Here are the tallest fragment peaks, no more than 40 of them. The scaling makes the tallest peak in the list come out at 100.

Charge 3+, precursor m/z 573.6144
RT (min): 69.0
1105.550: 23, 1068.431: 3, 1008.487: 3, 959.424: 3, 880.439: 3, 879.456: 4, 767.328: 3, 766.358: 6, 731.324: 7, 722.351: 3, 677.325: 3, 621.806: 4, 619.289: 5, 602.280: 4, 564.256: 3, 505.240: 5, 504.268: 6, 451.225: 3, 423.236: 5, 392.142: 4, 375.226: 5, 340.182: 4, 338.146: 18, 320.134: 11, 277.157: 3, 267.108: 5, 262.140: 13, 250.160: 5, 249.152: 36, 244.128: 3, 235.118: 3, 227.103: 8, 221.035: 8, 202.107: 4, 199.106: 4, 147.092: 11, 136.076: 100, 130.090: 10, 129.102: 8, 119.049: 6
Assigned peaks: 262.140 is y2 +DK; 375.226 is y3 +I; 504.268 is y4 +E; 619.289 is y5 +D; 766.358 is y6 +F; 879.456 is y7 +I; 1008.487 is y8 +E; 1105.550 is y9 +P; 621.806 is y10^2 +H; 277.157 is b2 +YL; 129.102 is y1-H2O; 244.128 is y2-H2O; 677.325 is y11-H2O^2; 227.103 is internal PE; 235.118 is internal HP; 267.108 is internal EH; 320.134 is internal AEH-H2O; 338.146 is internal AEH; 602.280 is internal PEIFD; 731.324 is internal PEIFDE; 136.076 is immonium Y
Possible identities:
  YLAEHPEIFDEIDK: near certain, 99%
PTMs: none
Chemical formula: C79H115N17O26
Intensity explained: 66%
Cleavages seen: 10 of 13
Protein: Protein RecA (recA, Q04IM6)
Protein positions: 325-338
Species: Streptococcus pneumoniae
Neutral mass: 1717.821 Da

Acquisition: The study covers Streptococcus pneumoniae TIGR4 and Streptococcus pneumoniae D39. Protein cleavage by trypsin. Mass spectrometer: Q Exactive HF.